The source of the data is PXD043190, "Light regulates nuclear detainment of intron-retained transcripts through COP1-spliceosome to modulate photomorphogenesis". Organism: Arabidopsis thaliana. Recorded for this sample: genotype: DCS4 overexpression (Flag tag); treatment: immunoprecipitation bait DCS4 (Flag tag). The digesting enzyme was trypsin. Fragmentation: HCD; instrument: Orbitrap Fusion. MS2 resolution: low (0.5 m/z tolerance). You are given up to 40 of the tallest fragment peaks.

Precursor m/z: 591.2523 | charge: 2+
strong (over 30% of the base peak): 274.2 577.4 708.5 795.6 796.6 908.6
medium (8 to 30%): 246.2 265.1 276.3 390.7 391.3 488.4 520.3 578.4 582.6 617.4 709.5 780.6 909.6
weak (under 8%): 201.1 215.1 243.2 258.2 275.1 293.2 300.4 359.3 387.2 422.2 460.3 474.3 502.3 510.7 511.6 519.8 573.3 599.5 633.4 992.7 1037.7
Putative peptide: SGEISMGEDEK
Probability correct: 0.99
Could also be: -
PTMs: none; Error: -1.5 ppm; Intensity explained: 71%; Precursor neutral mass: 1180.490 Da; Residues the ladder does not order: S1-E3, E10-K11
Peak identities: y(7) (795.6), b(3) (274.2), y(7) iso1 (796.6), y(8) (908.6), y(5) (577.4), y(6) (708.5), y(5) iso1 (578.4), y(8) iso1 (909.6), a(3) (246.2), y(2) (276.3), y(3) (391.3), y(4) (520.3), y(6) iso1 (709.5), parent-H2O 2+ (582.6), a(4) (359.3), b(5) (474.3), y(2)-H2O (258.2), y(4)-H2O (502.3), b(4) (387.2)